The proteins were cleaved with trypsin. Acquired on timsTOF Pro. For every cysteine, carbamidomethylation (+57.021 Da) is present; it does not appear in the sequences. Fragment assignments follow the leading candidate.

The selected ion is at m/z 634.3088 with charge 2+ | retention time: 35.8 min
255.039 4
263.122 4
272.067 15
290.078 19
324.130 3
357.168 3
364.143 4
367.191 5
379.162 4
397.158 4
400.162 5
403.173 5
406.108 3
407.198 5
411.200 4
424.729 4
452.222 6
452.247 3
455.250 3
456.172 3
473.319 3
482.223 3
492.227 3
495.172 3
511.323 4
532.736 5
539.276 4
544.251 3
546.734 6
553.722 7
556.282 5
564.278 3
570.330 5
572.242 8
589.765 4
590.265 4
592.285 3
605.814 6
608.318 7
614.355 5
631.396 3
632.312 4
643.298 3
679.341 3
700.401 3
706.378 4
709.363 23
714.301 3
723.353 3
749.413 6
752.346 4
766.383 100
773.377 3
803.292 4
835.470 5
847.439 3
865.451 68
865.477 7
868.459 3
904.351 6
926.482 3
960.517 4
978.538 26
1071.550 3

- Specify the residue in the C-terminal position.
  Arginine, symbol R.

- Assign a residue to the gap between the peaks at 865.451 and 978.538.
  That is a gap of 113.087, so it matches leucine or isoleucine (L/I) (residue mass 113.084).

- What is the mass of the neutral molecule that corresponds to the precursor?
  Evaluating 2 × (m/z − 1.00728) gives 1266.603 Da.

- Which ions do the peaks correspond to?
  y3	452.222
y5	608.318
y6	709.363
y7	766.383
y8	865.451
y9	978.538
b2	290.078
y8-H2O	847.439
y9-H2O	960.517
b2-H2O	272.067

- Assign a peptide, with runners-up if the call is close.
  ECIVGTGVNYR
How sure: firm

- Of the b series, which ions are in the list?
  b2.

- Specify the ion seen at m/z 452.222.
  The signal at m/z 452.222 corresponds to y3, namely the last 3 residues (NYR), charge 1+.

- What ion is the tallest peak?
  mz=766.383; ion=y7; description=the last 7 residues (GTGVNYR), charge 1+